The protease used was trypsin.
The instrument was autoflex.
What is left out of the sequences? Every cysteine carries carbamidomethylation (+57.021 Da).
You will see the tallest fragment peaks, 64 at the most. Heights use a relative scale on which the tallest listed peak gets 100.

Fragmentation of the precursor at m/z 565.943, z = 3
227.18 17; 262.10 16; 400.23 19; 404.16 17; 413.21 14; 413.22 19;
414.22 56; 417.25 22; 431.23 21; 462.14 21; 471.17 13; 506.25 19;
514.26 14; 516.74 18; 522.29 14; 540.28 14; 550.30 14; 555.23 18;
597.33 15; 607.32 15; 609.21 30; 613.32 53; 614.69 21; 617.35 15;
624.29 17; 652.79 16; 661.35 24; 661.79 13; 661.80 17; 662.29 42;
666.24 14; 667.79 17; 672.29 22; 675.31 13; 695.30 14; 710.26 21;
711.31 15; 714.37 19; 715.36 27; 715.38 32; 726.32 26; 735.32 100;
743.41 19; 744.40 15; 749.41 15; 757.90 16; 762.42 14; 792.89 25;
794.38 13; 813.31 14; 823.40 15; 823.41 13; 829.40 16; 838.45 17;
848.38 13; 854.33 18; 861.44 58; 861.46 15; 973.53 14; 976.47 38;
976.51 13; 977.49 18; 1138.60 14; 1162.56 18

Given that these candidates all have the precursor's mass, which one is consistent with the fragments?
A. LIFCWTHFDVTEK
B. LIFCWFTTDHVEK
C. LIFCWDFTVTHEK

C; LIFCWDFTVTHEK.

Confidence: 99%
Ion assignments:
413.22	y3
431.23	y7 2+
514.26	y4
609.21	int(FCWD)
613.32	y5
652.79	y10-H2O 2+
661.80	y10 2+
714.37	y6
726.32	y11-H2O 2+
735.32	y11 2+
861.44	y7
976.47	y8
1162.56	y9